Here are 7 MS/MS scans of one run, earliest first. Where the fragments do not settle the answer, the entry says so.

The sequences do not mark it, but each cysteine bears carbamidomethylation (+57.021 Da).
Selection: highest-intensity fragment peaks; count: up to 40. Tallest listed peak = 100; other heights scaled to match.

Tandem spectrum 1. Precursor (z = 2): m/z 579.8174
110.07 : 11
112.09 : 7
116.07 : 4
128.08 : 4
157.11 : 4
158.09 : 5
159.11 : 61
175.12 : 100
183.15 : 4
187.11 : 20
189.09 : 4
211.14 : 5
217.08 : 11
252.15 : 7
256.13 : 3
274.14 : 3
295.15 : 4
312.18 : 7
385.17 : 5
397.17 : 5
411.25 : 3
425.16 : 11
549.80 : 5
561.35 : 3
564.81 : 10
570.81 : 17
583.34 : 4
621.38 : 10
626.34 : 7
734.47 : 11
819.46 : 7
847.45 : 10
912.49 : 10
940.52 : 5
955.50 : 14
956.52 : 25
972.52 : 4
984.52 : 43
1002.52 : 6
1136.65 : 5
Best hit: SVSELPIVHR + a sodium ion in place of a proton (+21.982 Da) (site open) [90%]
Observed mass: 1157.620 Da
Ion assignments:
ion	m/z
y1	175.12
y2	312.18
y3	411.25
y5	621.38
y6	734.47
b2	187.11
b3	274.14
b4	425.16
b8	847.45
b9	984.52
y1-H2O	157.11
y1-NH3	158.09
y2-NH3	295.15
y8-NH3	955.50
b3-H2O	256.13
a2	159.11
a4	397.17
a8	819.46
a9	956.52
precursor-H2O++	570.81
internal-LP-CO	183.15
internal-LP	211.14
imm(H)	110.07
imm(R-NH3)	112.09

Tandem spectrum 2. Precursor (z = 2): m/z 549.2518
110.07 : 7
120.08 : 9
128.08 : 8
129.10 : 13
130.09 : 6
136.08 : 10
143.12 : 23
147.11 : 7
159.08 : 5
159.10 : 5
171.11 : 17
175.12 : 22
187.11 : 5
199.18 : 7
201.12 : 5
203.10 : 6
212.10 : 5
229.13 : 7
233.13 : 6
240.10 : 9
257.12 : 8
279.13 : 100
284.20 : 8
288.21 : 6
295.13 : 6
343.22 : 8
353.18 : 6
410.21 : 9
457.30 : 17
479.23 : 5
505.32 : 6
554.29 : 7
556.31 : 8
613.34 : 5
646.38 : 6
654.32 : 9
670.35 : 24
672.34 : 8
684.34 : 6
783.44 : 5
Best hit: QQIGSSAM(+15.99)PY [65%]
Observed mass: 1096.489 Da
Ion assignments:
ion	m/z
y2	279.13
b2	257.12
b7	672.34
b2-NH3	240.10
b3-NH3	353.18
b4-NH3	410.21
b7-H2O	654.32
a2	229.13
imm(Y)	136.08

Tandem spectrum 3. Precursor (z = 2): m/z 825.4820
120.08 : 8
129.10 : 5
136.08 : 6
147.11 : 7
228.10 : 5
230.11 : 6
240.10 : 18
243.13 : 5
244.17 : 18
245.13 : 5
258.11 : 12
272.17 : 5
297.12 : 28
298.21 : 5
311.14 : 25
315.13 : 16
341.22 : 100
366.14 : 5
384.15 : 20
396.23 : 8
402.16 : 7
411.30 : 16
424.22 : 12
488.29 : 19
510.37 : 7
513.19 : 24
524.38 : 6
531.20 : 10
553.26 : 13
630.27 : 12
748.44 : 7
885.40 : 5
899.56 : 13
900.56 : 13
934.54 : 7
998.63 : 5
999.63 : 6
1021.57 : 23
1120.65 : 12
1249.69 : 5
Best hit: QAQ(-17.03)IEVVPSASALIIK [20%]; Q(-17.03)AQIEVVPSASALIIK [20%]
Too few site-determining ions to place the modification firmly.
Observed mass: 1648.949 Da
Ion assignments (best match):
ion	m/z
y1	147.11
y9	899.56
y10	998.63
b3	311.14
b4	424.22
b5	553.26
y1-H2O	129.10
a4	396.23
y9 M+1	900.56
y10 M+1	999.63

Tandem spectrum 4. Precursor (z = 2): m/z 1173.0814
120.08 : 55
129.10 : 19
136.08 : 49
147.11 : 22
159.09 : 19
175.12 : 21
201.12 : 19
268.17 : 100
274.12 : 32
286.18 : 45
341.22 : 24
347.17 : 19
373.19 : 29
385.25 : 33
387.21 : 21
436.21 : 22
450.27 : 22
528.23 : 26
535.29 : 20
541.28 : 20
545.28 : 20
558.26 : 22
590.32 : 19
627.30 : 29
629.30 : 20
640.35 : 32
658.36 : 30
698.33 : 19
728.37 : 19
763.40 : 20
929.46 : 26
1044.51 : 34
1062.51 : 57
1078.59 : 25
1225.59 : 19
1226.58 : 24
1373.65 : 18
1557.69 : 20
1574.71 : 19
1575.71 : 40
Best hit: ATLVCLISDFYPSDVEVAW(+31.99)K [90%]
Mods: dioxidation on W19; Intensity explained: 67%; Observed mass: 2344.148 Da
Ion assignments:
ion	m/z
y1	147.11
y4	535.29
y6	763.40
y9	1062.51
y10	1225.59
y13	1574.71
b3	286.18
b4	385.25
b5	545.28
b6	658.36
y1-H2O	129.10
y2-H2O	347.17
y9-H2O	1044.51
y13-NH3	1557.69
b3-H2O	268.17
b6-H2O	640.35
internal-IS	201.12
internal-CL	274.12
internal-LVC	373.19
internal-CLI	387.21
internal-PSDVEV	627.30
imm(F)	120.08
imm(Y)	136.08
imm(W)	159.09

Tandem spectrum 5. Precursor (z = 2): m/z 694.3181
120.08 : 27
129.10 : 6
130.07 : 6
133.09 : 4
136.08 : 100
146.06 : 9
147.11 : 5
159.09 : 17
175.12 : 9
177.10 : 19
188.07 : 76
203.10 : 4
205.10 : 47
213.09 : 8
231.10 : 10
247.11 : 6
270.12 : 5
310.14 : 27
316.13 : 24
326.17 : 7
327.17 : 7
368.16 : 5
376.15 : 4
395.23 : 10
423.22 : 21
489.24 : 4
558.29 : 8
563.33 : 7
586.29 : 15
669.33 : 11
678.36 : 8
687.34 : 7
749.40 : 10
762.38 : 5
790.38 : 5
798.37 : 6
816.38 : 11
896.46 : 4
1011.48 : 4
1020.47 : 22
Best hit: GFYPPDIYTEW [60%]
Observed mass: 1386.622 Da
Ion assignments:
ion	m/z
y8	1020.47
b2	205.10
b3	368.16
b7	790.38
y2-H2O	316.13
a2	177.10
a7	762.38
internal-TE-CO	203.10
internal-PD	213.09
internal-TE	231.10
internal-PPD	310.14
internal-PDI	326.17
internal-PPDI	423.22
internal-PDIY	489.24
internal-PPDIY	586.29
imm(F)	120.08
imm(Y)	136.08
imm(W)	159.09

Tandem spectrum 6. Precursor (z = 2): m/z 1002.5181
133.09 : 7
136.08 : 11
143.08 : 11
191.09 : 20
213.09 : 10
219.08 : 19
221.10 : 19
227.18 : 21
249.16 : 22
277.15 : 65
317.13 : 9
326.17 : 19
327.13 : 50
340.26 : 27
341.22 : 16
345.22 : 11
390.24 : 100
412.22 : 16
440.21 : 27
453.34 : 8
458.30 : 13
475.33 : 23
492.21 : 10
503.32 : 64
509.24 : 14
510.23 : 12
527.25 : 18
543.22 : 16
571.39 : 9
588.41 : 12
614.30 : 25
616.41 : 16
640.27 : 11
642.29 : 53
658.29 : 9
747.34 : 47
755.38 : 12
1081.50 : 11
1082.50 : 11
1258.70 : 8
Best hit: LYILLPLDCGVPDNLSMA [90%]
Mods: only the fixed ones; Intensity explained: 67%; Organism: Homo sapiens; Observed mass: 2003.022 Da
Ion assignments:
ion	m/z
y2	221.10
y7	747.34
b2	277.15
b3	390.24
b4	503.32
b5	616.41
a2	249.16
a4	475.33
a5	588.41
internal-CGV	317.13
internal-PLD	326.17
internal-PDN	327.13
internal-ILL	340.26
internal-PDNL	440.21
internal-PLDCG	543.22
internal-PLDCGV	642.29
internal-PDNLSM	658.29
imm(Y)	136.08

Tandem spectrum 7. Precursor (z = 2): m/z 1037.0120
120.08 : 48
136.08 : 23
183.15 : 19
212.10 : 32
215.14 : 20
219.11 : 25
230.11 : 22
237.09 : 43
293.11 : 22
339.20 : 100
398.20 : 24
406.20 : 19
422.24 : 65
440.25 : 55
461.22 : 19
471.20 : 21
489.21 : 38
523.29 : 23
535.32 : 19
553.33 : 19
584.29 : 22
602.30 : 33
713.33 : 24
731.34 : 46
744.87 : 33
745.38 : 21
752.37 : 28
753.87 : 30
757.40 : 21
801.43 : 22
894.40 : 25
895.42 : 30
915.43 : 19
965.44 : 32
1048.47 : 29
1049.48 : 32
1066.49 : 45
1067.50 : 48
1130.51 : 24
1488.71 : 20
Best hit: AGTCVLEYATPLQTLFAMS [90%]
Mods: only the fixed ones; Intensity explained: 69%; Organism: Homo sapiens; Observed mass: 2072.009 Da
Ion assignments:
ion	m/z
y2	237.09
b3	230.11
b5	489.21
b6	602.30
b7	731.34
b8	894.40
b9	965.44
b10	1066.49
b3-H2O	212.10
b5-H2O	471.20
b6-H2O	584.29
b7-H2O	713.33
b10-H2O	1048.47
b14-NH3	1488.71
a5	461.22
internal-TL	215.14
internal-FA	219.11
internal-EY	293.11
internal-PLQ	339.20
internal-LEY	406.20
internal-TPLQ	440.25
internal-PLQTL	553.33
imm(F)	120.08
imm(Y)	136.08
b10-H2O M+1	1049.48
b10 M+1	1067.50

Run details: Biological source: Homo sapiens. The digesting enzyme was trypsin. Instrument: LTQ Orbitrap Elite, HCD.